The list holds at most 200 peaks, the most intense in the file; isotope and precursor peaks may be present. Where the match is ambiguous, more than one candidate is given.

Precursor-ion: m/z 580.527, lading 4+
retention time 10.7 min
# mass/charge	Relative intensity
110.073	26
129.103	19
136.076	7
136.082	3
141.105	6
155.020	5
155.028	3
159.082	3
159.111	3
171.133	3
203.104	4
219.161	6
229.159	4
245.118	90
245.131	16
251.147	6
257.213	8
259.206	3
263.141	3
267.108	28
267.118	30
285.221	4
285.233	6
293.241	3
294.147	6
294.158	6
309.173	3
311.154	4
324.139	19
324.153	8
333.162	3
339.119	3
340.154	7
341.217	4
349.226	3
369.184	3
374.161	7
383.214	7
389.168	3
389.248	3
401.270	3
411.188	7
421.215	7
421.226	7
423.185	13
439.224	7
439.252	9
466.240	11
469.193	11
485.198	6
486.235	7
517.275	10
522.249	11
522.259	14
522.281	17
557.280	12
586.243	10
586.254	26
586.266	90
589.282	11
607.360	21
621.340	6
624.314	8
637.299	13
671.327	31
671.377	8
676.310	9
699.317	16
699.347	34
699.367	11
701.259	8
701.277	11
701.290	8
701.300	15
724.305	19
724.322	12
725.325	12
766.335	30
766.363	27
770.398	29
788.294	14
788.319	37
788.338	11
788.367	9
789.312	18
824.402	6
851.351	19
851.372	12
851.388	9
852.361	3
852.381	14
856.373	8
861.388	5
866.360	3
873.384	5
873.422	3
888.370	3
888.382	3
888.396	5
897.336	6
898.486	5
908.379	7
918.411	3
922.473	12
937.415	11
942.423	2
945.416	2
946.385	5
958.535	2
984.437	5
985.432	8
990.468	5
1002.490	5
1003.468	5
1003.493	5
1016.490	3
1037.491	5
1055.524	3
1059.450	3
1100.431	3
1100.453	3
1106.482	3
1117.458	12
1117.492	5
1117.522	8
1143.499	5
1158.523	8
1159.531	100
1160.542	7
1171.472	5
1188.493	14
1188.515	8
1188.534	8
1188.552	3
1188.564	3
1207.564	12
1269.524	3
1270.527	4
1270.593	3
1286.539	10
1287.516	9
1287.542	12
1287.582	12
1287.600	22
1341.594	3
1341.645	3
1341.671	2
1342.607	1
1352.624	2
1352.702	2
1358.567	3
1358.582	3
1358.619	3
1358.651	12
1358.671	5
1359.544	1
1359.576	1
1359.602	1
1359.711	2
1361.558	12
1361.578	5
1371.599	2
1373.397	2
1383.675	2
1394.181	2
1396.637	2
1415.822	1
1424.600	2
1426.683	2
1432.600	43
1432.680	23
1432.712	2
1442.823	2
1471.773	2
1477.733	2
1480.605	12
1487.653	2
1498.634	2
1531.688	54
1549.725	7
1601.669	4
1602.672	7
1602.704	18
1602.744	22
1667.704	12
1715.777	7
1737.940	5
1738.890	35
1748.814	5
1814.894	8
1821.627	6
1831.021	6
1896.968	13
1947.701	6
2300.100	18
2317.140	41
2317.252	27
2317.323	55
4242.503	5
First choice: EAKQM(ox)IAVADENQNHHLEPE
Est. probability: 0.90
Share of listed intensity explained: 25% | Bonds covered: 10 of 19 | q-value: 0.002 | Organism: Homo sapiens | Stretches of unproven order: E1-M5, D10-E11, Q13-H15, H16-L17, P19-E20
Peak identities: 110.07 = imm(H) | 245.12 = y2 | 374.16 = y3 | 389.17 = int(NHH) | 439.22 = b4-H2O | 517.28 = int(KQM(ox)I) | 586.27 = b5-H2O | 624.31 = y5 | 699.35 = b6-H2O | 766.34 = y13 2+ | 770.40 = b7-H2O | 788.37 = b7 | 908.38 = b16-NH3 2+ | 958.54 = b9 | 985.43 = y8-H2O | 1003.47 = y8 | 1055.52 = b10-H2O | 1100.45 = y9-NH3 | 1117.52 = y9 | 1361.56 = y11 | 1426.68 = b13-H2O | 1432.60 = y12 | 1531.69 = y13 | 1602.70 = y14 | 1715.78 = y15 | 1814.89 = b16-H2O

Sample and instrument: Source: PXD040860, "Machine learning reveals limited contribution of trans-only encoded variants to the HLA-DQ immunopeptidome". Organism: Homo sapiens. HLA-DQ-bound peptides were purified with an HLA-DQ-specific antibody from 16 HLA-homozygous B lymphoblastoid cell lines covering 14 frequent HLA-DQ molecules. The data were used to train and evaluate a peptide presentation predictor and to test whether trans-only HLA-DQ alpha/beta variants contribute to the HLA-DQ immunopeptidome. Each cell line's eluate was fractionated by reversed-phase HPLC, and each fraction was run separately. The sample: run type: fraction series; strain: IHW09063; material: HLA-homozygous B lymphoblastoid cells; medium: RPMI with 15% fetal bovine serum and sodium pyruvate; extract: HLA-DQ-bound peptides (SPVL3 antibody affinity eluate); fraction: RP-HPLC fraction 18. Undigested sample; no protease applied. Spectrometer: TripleTOF 5600.